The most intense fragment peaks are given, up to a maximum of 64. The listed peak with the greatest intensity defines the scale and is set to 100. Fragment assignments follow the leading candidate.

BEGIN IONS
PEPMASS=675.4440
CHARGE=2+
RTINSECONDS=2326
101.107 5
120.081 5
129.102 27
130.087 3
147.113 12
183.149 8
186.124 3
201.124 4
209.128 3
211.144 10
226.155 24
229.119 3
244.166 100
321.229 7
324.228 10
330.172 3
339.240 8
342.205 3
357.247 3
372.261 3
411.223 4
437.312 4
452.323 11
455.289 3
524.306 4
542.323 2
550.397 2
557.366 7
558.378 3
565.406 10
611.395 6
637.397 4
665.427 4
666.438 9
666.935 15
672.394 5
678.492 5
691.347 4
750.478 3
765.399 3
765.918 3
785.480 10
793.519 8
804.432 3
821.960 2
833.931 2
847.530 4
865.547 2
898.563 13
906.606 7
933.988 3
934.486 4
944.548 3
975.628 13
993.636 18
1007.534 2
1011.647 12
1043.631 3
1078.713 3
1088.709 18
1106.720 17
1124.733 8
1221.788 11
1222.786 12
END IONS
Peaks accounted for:
101.107,a1
129.102,y1-H2O
130.087,y1-NH3
147.113,y1
183.149,PL-CO internal
201.124,LS internal
209.128,b2-NH3
211.144,PL internal
226.155,b2
229.119,LD internal
244.166,y2
321.229,b3-H2O
324.228,PLL internal
339.240,b3
342.205,ILD internal
357.247,y3
437.312,PLLI internal
452.323,b4
455.289,LILD internal
550.397,PLLIL internal
557.366,y5
565.406,b5
611.395,y11(2+)
665.427,PLLILD internal
666.438,p-H2O(2+)
666.935,p-NH3(2+)
672.394,y6
678.492,b6
785.480,y7
793.519,b7
898.563,y8
906.606,b8
975.628,b9-H2O
993.636,b9
1011.647,y9
1088.709,b10-H2O
1106.720,b10
1124.733,y10
1221.788,y11
1222.786,y11+i
What it could be: {"KPLLILDLSIPK": "secure"}
Mass error: +3.0 ppm | Intensity explained: 86% | Bond coverage: 11 of 11 | Source protein: Glutamyl-tRNA reductase (hemA, F0R9N9) | Location: 271-282 | Protein's organism: Cellulophaga lytica | Neutral mass: 1348.873 Da

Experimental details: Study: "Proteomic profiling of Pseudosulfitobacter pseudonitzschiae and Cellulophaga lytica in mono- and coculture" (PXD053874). The study covers Cellulophaga lytica and Pseudosulfitobacter pseudonitzschiae. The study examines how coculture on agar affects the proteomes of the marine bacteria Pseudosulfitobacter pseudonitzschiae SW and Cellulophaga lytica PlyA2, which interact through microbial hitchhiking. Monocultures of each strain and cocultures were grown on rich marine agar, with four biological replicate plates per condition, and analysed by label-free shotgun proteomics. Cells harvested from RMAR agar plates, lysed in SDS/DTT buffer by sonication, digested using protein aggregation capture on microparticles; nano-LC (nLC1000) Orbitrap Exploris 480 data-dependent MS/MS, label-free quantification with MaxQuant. Sample conditions: material: cells from agar colonies; medium: RMAR agar (1.2% agar). Enzyme: trypsin. Setup: Orbitrap Exploris 480, HCD.